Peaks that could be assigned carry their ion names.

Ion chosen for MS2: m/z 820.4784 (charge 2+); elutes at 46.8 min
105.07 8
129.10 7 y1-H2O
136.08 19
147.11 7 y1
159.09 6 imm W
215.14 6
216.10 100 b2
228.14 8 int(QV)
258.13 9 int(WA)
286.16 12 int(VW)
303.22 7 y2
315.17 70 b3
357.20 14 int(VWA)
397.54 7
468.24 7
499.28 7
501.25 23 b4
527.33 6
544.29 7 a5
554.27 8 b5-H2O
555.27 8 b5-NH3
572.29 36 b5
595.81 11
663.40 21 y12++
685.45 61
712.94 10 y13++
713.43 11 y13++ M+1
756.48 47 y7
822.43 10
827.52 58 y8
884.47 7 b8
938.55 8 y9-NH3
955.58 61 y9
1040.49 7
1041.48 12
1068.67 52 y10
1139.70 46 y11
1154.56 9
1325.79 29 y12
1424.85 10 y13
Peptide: SQVWALQAAPTALRK (confidence 99%)
Mods: none
Mass error: +13.2 ppm
Organism: Leuconostoc gasicomitatum

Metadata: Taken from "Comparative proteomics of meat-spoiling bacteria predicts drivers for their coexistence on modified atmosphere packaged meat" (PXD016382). The sample: material: bacterial cells; medium: meat simulation medium; time: exponential growth phase. Cleaved with trypsin. Setup: Q Exactive HF-X, HCD.